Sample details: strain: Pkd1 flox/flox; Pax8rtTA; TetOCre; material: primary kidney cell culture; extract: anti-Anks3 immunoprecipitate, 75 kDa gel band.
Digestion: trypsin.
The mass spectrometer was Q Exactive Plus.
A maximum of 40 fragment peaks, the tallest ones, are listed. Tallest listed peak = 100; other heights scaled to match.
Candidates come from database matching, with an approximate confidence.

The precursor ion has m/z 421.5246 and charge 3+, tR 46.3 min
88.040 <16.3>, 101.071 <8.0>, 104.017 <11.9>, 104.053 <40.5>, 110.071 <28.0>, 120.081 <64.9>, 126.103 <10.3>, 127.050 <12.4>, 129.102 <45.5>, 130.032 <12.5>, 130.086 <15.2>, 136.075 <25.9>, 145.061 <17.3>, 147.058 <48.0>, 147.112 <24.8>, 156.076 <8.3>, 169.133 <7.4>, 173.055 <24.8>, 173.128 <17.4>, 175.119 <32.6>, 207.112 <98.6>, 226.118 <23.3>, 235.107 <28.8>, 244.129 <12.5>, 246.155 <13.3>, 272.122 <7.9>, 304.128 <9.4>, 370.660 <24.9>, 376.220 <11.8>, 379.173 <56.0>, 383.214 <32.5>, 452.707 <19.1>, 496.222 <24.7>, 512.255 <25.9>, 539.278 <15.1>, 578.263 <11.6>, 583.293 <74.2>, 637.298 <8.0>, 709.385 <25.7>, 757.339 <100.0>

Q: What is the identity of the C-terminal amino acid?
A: R, arginine.

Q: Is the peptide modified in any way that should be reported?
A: Yes, the peptide bears propionamide on C6.

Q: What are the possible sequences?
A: {"DGVSFC[Propionamide]AEHAR": 0.90}

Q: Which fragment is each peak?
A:
88.040 → a1
110.071 → immonium H
120.081 → immonium F
145.061 → a2
173.055 → b2
175.119 → y1
207.112 → internal SF-CO
235.107 → internal SF
244.129 → a3
246.155 → y2
272.122 → b3
370.660 → y6-NH3^2
379.173 → y6^2
383.214 → y3
452.707 → y7^2
496.222 → y8^2
512.255 → y4
583.293 → y5
757.339 → y6

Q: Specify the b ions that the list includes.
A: b2 and b3.